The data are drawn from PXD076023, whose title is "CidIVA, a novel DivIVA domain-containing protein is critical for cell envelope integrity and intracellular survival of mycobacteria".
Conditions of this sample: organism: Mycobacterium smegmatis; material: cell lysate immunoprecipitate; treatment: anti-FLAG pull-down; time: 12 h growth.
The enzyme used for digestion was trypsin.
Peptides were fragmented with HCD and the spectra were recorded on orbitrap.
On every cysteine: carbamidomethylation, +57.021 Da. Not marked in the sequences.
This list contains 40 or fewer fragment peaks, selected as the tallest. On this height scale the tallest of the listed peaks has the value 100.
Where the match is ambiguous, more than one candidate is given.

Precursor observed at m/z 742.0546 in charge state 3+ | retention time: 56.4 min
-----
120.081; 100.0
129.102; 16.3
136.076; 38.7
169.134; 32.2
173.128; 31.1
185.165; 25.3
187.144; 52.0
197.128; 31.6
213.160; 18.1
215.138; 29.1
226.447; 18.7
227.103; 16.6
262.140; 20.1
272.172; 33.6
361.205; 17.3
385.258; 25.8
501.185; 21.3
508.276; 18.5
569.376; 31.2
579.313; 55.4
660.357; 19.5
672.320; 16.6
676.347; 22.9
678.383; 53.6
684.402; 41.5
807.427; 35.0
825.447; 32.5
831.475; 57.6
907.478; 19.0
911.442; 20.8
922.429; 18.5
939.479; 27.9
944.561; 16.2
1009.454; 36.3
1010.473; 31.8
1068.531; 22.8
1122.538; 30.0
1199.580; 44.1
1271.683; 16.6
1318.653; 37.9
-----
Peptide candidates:
1. LVAFTQFVPVLSDMTDELAK, highly likely, 90%
Monoisotopic mass: 2223.1497 Da | Cleavages seen: 7 of 19 | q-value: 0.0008 | Measured neutral mass: 2223.142 Da | Order taken from the database: L1-V2, A3-F7, P9-V10, D13-M14, T15-K20
Explained peaks: 120.081 Imm-F | 1318.653 y12 | 1009.454 y9 | 807.427 b7 | 1122.538 y10 | 185.165 a2 | 676.347 y6 | 922.429 y8 | 213.160 b2 | 129.102 y1-H2O
Another precursor seems to contribute: TLYSFEPDPETLFDALLPR, charge 3, m/z 742.04; its peaks: 215.138 b2 | 272.172 y2 | 385.258 y3 | 569.376 y5 | 684.402 y6 | 831.475 y7 | 944.561 y8